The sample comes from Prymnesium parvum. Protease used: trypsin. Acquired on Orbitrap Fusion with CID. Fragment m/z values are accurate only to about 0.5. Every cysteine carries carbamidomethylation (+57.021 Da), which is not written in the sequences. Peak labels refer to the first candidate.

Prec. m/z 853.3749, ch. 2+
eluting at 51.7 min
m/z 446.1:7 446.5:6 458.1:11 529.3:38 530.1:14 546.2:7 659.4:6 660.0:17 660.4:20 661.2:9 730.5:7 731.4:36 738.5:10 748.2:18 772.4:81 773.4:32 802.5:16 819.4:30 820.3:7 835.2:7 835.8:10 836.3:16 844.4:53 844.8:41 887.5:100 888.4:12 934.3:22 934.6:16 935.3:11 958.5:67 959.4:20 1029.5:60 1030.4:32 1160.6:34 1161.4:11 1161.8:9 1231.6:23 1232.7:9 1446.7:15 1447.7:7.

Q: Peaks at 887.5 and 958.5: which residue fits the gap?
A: They sit 71.0 apart, and that matches alanine (A) (residue mass 71.0).

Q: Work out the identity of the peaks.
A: [(446.1, "y_4"), (772.4, "y_7"), (887.5, "y_8"), (958.5, "y_9"), (1029.5, "y_10"), (1160.6, "y_11"), (1231.6, "y_12"), (1446.7, "y_14"), (546.2, "b_5"), (748.2, "b_7"), (819.4, "b_8"), (934.6, "b_9"), (458.1, "b_4-NH3"), (529.3, "b_5-NH3"), (659.4, "b_6-H2O"), (660.4, "b_6-NH3"), (730.5, "b_7-H2O"), (731.4, "b_7-NH3"), (844.4, "precursor-H2O^2+"), (530.1, "b_5-NH3 iso1"), (661.2, "b_6-NH3 iso1"), (773.4, "y_7 iso1"), (820.3, "b_8 iso1"), (888.4, "y_8 iso1"), (959.4, "y_9 iso1"), (1030.4, "y_10 iso1"), (1161.4, "y_11 iso1"), (1232.7, "y_12 iso1"), (1447.7, "y_14 iso1")]

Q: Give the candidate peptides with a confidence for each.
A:
  QMSQAMAADPNDEGIK - 99%

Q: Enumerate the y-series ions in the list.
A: y4, y7, y8, y9, y10, y11, y12 and y14.